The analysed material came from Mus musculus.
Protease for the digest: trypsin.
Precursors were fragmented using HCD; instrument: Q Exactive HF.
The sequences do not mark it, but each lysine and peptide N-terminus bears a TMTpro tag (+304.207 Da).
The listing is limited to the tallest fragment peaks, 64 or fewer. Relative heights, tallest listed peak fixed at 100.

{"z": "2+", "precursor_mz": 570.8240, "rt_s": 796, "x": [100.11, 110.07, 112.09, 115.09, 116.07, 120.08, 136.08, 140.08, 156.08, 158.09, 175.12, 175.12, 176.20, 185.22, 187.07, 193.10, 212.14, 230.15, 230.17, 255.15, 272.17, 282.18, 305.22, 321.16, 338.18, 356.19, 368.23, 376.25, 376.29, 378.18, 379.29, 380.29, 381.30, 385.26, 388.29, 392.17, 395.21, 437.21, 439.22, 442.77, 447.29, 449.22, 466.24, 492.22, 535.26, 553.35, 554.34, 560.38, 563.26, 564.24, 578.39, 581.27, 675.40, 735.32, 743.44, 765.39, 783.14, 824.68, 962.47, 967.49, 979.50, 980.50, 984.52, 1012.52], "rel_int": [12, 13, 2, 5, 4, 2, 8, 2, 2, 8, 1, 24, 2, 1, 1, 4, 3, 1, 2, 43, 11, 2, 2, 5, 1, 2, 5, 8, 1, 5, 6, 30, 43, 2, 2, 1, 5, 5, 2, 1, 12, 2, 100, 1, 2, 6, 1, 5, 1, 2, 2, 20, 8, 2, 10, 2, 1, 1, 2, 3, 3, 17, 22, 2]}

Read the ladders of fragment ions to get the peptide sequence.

The neutral mass of the precursor (m/z 570.8240, 2+) is 1139.633 Da.

y series | from C-terminus | start H2O + H+ (19.018):
y1 175.12: +156.10 = R
y2 338.18: +163.06 = Y
y3 395.21: +57.03 = G
y4 466.24: +71.03 = A
y5 581.27: +115.03 = D
y7 765.39: +184.12 = possibly A + L/I
Mass difference, last y ion to MH+: 375.25 = A with the terminal +304.21

From the N-terminus, the b series, with one proton (1.007) as its origin:
b1 376.25: +375.24 = A with the terminal +304.21
b2 447.29: +71.04 = A
b3 560.38: +113.09 = L/I
b4 675.40: +115.02 = D

AAIDAGYR is the matched peptide, and its calculated mass is 1139.626 Da. The mass differences alone cannot distinguish L from I.

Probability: 0.99
Assignments:
* 175.12 = y_1 +R
* 338.18 = y_2 +Y
* 395.21 = y_3 +G
* 466.24 = y_4 +A
* 581.27 = y_5 +D
* 765.39 = y_7 +AI
* 376.25 = b_1 +A
* 447.29 = b_2 +A
* 560.38 = b_3 +I
* 675.40 = b_4 +D
* 158.09 = y_1-NH3
* 321.16 = y_2-NH3
* 378.18 = y_3-NH3
* 449.22 = y_4-NH3
* 563.26 = y_5-H2O
* 564.24 = y_5-NH3
* 187.07 = internal DA
* 112.09 = R-NH3 immonium
* 136.08 = Y immonium
* 305.22 = cleaved tag